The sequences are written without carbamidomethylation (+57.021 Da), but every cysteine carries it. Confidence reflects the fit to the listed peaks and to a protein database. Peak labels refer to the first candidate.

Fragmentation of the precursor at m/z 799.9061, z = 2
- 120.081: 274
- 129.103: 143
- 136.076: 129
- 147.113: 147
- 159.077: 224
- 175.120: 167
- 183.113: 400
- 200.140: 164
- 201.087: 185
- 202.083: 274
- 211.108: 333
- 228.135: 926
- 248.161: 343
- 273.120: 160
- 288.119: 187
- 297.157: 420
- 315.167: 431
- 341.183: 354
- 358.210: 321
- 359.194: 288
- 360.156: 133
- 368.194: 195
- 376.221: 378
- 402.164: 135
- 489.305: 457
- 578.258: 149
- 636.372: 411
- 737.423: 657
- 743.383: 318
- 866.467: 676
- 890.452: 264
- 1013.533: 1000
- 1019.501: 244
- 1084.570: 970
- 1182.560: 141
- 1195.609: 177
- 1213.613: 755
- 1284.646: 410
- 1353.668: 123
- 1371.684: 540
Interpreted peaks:
120.081 → Imm-F
129.103 → y1-H2O
147.113 → y1
159.077 → int SA
200.140 → a2
201.087 → int AE
202.083 → int NS
211.108 → b2-NH3
228.135 → b2
248.161 → y2
273.120 → int NSA
288.119 → int SAE
297.157 → b3-H2O
315.167 → b3
358.210 → y3-H2O
359.194 → y3-NH3
368.194 → b4-H2O
376.221 → y3
402.164 → int NSAE
489.305 → y4
636.372 → y5
737.423 → y6
866.467 → y7
1013.533 → y8
1084.570 → y9
1195.609 → y10-H2O
1213.613 → y10
1284.646 → y11
1353.668 → y12-H2O
1371.684 → y12
Best hit: LNSAEAFETFLQTK - very high
Matched intensity: 84%
Bonds covered: 12 of 13
Taxon: Streptomyces rimosus
Precursor neutral mass: 1597.798 Da

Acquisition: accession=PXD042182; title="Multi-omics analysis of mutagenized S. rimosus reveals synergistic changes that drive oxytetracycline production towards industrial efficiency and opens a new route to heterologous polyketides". Origin (species): Streptomyces rimosus subsp. rimosus. Proteins were digested with trypsin. The mass spectrometer was Q Exactive HF. Note that fragments of known charge are reported as if singly charged.